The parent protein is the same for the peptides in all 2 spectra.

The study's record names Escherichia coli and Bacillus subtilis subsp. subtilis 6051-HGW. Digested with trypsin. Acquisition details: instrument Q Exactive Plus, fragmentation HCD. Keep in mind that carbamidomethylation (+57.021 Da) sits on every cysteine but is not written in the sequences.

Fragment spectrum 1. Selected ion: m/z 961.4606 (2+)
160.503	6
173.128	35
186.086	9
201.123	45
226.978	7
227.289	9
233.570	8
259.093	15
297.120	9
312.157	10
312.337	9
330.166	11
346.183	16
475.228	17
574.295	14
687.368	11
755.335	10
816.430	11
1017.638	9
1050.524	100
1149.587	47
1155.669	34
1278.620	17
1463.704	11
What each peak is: 1050.524 y9, 1149.587 y10, 201.123 b2, 173.128 a2, 1278.620 y11, 475.228 y4, 346.183 y3, 259.093 int(EE), 574.295 y5, 687.368 y6, 1463.704 y13, 816.430 y7, 330.166 b3, 312.157 b3-H2O, 755.335 b7-H2O, 186.086 int(GQ)
Plausible peptides: {"SLEEGQEVSFEIVEGNR": "high, 99%"}

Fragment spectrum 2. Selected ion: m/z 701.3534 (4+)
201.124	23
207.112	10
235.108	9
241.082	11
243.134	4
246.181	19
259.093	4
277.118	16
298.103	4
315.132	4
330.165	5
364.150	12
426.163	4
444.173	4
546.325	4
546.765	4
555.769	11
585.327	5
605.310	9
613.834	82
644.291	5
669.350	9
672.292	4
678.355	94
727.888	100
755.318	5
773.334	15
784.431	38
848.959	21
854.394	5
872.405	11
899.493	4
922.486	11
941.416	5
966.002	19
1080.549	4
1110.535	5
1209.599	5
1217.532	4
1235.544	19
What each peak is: 727.888 y14 2+, 678.355 y13 2+, 613.834 y12 2+, 784.431 y15 2+, 201.124 b2, 848.959 y16 2+, 966.002 y18 2+, 1235.544 b11, 246.181 y2, 277.118 int(FE), 773.334 b7, 364.150 int(SFE), 872.405 b8, 922.486 y17 2+, 241.082 int(EE-H2O), 207.112 int(SF-CO), 669.350 y13-H2O 2+, 235.108 int(SF), 854.394 b8-H2O, 330.165 b3, 941.416 b9-H2O, 644.291 b6, 755.318 b7-H2O, 585.327 y11 2+, 243.134 int(LE), 315.132 int(EGQ), 259.093 int(EE), 444.173 int(EEGQ), 899.493 y9, 546.325 y5, 1217.532 b11-H2O
Plausible peptides: {"SLEEGQEVSFEIVEGNRGPQASNVVK": "high, 99%"}

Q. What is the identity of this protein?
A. Cold shock protein CspD (cspD, P51777, Bacillus subtilis).

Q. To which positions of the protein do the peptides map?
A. SLEEGQEVSFEIVEGNR (40-56), SLEEGQEVSFEIVEGNRGPQASNVVK (40-65).

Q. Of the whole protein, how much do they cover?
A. Sequence coverage: 26/66 residues, 39%.